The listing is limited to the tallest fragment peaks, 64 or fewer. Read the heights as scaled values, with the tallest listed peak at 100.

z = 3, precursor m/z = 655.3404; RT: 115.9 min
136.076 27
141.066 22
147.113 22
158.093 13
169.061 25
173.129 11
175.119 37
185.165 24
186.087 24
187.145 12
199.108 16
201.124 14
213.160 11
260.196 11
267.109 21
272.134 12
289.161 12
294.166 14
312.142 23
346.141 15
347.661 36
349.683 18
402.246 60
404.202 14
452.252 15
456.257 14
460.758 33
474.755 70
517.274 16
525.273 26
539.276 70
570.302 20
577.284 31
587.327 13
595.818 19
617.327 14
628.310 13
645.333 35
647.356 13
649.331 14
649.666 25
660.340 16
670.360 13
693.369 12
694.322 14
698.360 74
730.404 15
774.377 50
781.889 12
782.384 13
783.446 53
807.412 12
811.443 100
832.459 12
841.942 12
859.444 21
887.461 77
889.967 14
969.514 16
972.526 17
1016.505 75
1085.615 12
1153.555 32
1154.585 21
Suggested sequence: GRLENQLHELEQDLNR - very strong
Modified residues: none; Molecular formula: C81H134N28O29; Share of listed intensity explained: 62%
Annotated peaks: 175.119 = y1, 289.161 = y2, 402.246 = y3, 517.274 = y4, 645.333 = y5, 774.377 = y6, 887.461 = y7, 1016.505 = y8, 1153.555 = y9, 577.284 = y9 2+, 456.257 = b4, 570.302 = b5, 698.360 = b6, 349.683 = b6 2+, 811.443 = b7, 474.755 = b8 2+, 539.276 = b9 2+, 595.818 = b10 2+, 660.340 = b11 2+, 781.889 = b13 2+, 158.093 = y1-NH3, 272.134 = y2-NH3, 628.310 = y5-NH3, 670.360 = a6, 783.446 = a7, 649.331 = parent-H2O 3+, 649.666 = parent-NH3 3+, 267.109 = internal HE

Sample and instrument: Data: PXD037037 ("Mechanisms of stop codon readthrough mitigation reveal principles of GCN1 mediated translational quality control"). Species listed for the study: Caenorhabditis elegans and Homo sapiens. Proteins were proteolysed with trypsin. Instrument: Q Exactive HF; fragmentation: HCD.